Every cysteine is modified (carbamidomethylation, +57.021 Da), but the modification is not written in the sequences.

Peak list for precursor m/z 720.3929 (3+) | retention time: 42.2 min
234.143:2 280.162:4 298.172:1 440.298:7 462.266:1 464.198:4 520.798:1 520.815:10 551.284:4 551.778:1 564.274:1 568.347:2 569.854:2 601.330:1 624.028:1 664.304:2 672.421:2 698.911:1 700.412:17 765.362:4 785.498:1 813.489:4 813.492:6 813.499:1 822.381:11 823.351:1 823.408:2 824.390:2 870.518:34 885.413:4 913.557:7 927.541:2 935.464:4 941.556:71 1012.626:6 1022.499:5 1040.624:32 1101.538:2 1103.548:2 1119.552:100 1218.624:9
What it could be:
* RLGLPYLGAVPSLGTTVDDSK (confidence 0.99)
Mods: none | Calculated mass: 2158.1634 Da | Explained intensity: 88% | Source protein: non-specific protein-tyrosine kinase (CCNA_00163, A0A0H3C4L4) | Position in protein: 483-503 | Observed mass: 2158.157 Da
Labelled peaks:
234.143 2 y2+
280.162 4 none
298.172 1 none
440.298 7 b4+
462.266 1 none
464.198 4 y4+
520.798 1 none
520.815 10 b10++
551.284 4 none
551.778 1 none
564.274 1 none
568.347 2 none
569.854 2 none
601.330 1 internal PYLGAV
624.028 1 none
664.304 2 none
672.421 2 a6+
698.911 1 none
700.412 17 b6+
765.362 4 y7+
785.498 1 a7+
813.489 4 none
813.492 6 none
813.499 1 b7+
822.381 11 y8+
823.351 1 none
823.408 2 none
824.390 2 none
870.518 34 b8+
885.413 4 none
913.557 7 a9+
927.541 2 none
935.464 4 y9+
941.556 71 b9+
1012.626 6 a10+
1022.499 5 y10+
1040.624 32 b10+
1101.538 2 y11-H2O+
1103.548 2 none
1119.552 100 y11+
1218.624 9 y12+

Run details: Origin (species): Caulobacter vibrioides NA1000. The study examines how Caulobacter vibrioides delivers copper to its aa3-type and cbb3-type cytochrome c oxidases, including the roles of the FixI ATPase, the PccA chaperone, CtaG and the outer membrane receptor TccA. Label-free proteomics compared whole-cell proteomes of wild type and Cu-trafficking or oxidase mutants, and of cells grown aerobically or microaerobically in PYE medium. Proteins were proteolysed with trypsin. The spectra were recorded on timsTOF Pro.